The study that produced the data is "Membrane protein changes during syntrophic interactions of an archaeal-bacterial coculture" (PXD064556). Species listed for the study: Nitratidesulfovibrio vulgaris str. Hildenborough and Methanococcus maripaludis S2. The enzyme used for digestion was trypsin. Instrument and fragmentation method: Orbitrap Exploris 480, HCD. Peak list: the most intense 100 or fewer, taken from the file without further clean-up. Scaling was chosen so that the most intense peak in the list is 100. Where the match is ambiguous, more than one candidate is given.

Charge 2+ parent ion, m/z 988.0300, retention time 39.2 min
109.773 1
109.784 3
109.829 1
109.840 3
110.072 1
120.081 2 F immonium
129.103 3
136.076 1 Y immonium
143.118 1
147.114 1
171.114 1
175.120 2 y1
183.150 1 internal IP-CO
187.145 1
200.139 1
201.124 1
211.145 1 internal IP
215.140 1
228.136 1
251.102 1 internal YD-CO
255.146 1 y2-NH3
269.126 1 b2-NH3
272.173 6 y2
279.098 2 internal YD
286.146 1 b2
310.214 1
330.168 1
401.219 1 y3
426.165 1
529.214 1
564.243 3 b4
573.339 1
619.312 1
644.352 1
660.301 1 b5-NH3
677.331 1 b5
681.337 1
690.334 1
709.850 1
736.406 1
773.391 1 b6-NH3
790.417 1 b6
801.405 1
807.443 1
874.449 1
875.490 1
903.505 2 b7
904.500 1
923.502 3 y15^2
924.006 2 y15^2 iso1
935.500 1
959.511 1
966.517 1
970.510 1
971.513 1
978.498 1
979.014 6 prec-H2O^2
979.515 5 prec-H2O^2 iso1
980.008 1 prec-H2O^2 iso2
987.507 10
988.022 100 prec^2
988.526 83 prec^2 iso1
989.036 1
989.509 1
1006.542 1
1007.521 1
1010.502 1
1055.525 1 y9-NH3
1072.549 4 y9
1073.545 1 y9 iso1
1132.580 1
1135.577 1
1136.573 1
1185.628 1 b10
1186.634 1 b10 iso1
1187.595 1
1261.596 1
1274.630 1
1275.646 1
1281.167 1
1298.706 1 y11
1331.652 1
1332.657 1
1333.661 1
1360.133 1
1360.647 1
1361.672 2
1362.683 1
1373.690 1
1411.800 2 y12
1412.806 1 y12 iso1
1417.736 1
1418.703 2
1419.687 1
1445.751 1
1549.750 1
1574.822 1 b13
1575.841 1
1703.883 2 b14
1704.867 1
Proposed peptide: ERYDLLIPNAFLEEPR
Confidence: 0.99
Calculated mass: 1974.0211 Da
Share of listed intensity explained: 79%
Bonds covered: 10 of 15
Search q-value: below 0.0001
Taxon: Nitratidesulfovibrio vulgaris
Measured neutral mass: 1974.045 Da
Residues the ladder does not order: Y3-D4, P8-A10, F11-E13